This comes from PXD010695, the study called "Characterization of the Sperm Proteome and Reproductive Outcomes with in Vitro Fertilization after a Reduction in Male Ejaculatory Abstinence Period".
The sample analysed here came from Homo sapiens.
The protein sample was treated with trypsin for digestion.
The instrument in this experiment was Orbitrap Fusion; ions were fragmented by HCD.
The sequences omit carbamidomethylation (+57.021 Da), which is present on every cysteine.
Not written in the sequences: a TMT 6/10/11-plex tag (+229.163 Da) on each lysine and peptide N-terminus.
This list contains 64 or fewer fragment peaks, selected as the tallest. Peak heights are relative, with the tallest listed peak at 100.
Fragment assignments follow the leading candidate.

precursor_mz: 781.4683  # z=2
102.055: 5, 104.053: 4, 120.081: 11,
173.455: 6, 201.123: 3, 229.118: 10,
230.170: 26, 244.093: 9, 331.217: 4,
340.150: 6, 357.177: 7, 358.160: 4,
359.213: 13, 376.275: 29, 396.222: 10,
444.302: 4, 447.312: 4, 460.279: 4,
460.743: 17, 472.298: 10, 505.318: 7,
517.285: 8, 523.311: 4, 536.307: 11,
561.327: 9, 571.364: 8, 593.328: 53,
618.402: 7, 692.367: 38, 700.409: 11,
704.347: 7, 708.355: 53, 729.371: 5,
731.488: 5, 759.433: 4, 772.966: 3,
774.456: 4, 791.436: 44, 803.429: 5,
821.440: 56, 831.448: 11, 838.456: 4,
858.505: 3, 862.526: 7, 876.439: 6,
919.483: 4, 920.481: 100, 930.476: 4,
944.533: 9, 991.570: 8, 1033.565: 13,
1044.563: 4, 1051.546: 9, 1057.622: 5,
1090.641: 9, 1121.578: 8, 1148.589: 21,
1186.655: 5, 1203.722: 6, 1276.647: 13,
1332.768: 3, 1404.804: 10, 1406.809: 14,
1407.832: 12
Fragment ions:
y1 +K 376.28
y2 +E 505.32
y3 +L 618.40
y4 +L 731.49
y5 +M 862.53
y6 +E 991.57
y7 +V 1090.64
y8 +I 1203.72
b1 +E 359.21
b2 +I 472.30
b3 +V 571.36
b4 +E 700.41
b5 +M 831.45
b6 +L 944.53
b7 +L 1057.62
b8 +E 1186.66
a1 331.22
a2 444.30
immonium E 102.06
immonium M 104.05
intact tag 230.17
Assignment: EIVEMLLEK (prob. 99%)
Molecular formula: C65[13C]8H126N12[15N]2O20S
Calculated mass: 1560.9203 Da
Precursor error: +1.1 ppm
Explained intensity: 24%
Neutral mass: 1560.922 Da
Order not fixed by the main ion series: none